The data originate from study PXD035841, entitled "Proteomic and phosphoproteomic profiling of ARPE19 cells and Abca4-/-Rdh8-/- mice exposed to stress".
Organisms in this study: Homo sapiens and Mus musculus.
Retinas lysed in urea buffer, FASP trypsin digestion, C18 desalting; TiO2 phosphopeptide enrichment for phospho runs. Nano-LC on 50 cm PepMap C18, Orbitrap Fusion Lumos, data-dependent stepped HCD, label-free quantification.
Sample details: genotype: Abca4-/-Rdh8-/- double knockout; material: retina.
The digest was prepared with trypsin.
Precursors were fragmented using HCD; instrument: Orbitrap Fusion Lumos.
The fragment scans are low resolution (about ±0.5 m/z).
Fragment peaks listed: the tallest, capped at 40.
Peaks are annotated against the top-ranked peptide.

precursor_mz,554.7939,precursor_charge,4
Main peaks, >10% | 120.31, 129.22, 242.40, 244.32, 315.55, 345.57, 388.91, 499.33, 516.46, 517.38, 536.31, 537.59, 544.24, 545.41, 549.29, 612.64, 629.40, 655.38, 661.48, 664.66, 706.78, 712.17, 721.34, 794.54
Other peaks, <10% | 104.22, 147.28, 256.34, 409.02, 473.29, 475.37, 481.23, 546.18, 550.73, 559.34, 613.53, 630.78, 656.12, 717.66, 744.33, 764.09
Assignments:
721.34	b13^2
664.66	b12^2
120.31	immonium F
516.46	y4
629.40	y5
712.17	b13-18^2
794.54	b14^2
129.22	y1-18
706.78	y12^2
244.32	y2
315.55	y5^2
499.33	y4-17
388.91	y6^2
242.40	b2
550.73	precursor-18^4
147.28	y1
764.09	y13^2
481.23	b13^3
104.22	immonium M
559.34	b5
Putative peptide: LKGEMMDLQHGSLFLK[Carbamyl]TPK
ID confidence: probable
Modified residues: carbamylation on K16
Molecular formula: C98H162N26O28S2
Calculated mass: 2215.1493 Da
Precursor mass error: -1.3 ppm
Share of listed intensity explained: 67%
From protein: L-lactate dehydrogenase A chain (Ldha, P06151)
Protein positions: 58-76
Order taken from the database: L1-K2, G3-M5, L8-S12, K16-T17